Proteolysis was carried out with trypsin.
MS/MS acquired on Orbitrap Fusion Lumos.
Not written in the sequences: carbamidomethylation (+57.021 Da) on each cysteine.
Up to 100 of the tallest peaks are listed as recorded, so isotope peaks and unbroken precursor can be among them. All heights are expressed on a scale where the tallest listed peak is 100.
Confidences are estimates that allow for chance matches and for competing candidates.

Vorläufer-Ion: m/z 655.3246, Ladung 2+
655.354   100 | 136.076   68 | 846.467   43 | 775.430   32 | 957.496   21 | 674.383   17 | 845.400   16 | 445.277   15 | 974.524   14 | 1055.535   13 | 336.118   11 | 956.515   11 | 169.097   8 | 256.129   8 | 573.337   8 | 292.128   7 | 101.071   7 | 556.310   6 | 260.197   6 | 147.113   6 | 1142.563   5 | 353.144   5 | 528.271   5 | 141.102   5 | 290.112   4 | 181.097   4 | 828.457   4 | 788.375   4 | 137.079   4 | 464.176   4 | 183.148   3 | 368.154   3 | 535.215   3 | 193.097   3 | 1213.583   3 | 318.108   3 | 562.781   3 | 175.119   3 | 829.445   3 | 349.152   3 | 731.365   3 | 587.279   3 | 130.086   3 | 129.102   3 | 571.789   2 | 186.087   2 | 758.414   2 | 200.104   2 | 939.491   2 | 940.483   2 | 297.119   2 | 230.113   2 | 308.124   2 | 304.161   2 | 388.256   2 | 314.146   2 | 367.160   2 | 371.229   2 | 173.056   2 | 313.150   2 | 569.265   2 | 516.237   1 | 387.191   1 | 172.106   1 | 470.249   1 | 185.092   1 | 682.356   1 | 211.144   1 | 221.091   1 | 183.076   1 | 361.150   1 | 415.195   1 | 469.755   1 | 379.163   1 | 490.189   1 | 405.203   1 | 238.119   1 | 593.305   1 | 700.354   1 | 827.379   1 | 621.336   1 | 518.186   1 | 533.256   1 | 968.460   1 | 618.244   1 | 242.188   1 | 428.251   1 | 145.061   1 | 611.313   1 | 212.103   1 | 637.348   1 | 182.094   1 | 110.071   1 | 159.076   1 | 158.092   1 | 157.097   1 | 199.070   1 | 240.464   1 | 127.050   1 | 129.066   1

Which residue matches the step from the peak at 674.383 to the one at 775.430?
For a gap of 101.047, the match is threonine (T), with residue mass 101.048.

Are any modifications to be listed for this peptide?
The answer is no.

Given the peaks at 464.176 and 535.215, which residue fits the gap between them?
The gap comes to 71.039. The residue that fits is alanine (A), residue mass 71.037.

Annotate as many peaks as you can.
147.113 y1, 260.197 y2, 388.256 y3, 445.277 y4, 573.337 y5, 674.383 y6, 775.430 y7, 846.467 y8, 974.524 y9, 173.056 b2, 336.118 b3, 464.176 b4, 535.215 b5, 129.102 y1-H2O, 130.086 y1-NH3, 242.188 y2-H2O, 371.229 y3-NH3, 428.251 y4-NH3, 556.310 y5-NH3, 828.457 y8-H2O, 829.445 y8-NH3, 956.515 y9-H2O, 957.496 y9-NH3, 318.108 b3-H2O, 518.186 b5-NH3, 145.061 a2, 308.124 a3, 158.092 internal QG-CO, 172.106 internal QA-CO, 186.087 internal QG, 193.097 internal GY-CO, 200.104 internal QA, 212.103 internal TQ-H2O, 221.091 internal GY, 230.113 internal TQ, 292.128 internal YQ, 314.146 internal QGQ, 349.152 internal GYQ, 415.195 internal TQGQ, 101.071 immonium Q, 136.076 immonium Y, 137.079 immonium Y isotope

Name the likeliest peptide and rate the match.
* DGYQATTQGQLK (0.99)